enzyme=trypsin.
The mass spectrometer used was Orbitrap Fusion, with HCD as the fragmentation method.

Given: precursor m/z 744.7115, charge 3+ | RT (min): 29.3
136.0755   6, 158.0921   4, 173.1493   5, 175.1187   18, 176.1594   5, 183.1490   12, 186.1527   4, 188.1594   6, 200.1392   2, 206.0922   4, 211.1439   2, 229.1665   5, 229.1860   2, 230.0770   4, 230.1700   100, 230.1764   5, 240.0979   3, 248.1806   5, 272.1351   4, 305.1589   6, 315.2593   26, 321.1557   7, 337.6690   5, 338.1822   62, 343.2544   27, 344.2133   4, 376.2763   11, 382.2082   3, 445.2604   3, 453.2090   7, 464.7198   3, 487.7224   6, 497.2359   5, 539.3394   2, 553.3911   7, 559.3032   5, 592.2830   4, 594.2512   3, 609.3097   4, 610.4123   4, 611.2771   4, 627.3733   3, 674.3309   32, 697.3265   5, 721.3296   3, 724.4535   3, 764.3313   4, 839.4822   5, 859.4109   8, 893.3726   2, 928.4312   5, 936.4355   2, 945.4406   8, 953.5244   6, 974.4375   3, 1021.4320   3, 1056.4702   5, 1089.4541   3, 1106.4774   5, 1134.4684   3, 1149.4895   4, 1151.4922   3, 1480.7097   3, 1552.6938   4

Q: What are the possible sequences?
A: [+229.1629]-IPLGNDNIQQEGDRDYR [0.99]

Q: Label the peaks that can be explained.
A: 175.12 y1 | 338.18 y2 | 453.21 y3 | 609.31 y4 | 305.16 y4 2+ | 697.33 y11 2+ | 945.44 y16 2+ | 343.25 b1 | 553.39 b3 | 610.41 b4 | 724.45 b5 | 839.48 b6 | 953.52 b7 | 158.09 y1-NH3 | 321.16 y2-NH3 | 592.28 y4-NH3 | 764.33 y6-NH3 | 893.37 y7-NH3 | 1021.43 y8-NH3 | 1149.49 y9-NH3 | 936.44 y16-H2O 2+ | 315.26 a1 | 183.15 internal PL-CO | 211.14 internal PL | 230.08 internal ND | 272.14 internal DR | 382.21 internal PLGN | 497.24 internal PLGND | 611.28 internal PLGNDN | 136.08 Y immonium | 230.17 intact tag

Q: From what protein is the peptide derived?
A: SR-related and CTD-associated factor 8 (Scaf8, Q63623), residues 999 to 1015 (shared; other genes: 1).

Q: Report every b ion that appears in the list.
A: b1, b3, b4, b5, b6 and b7.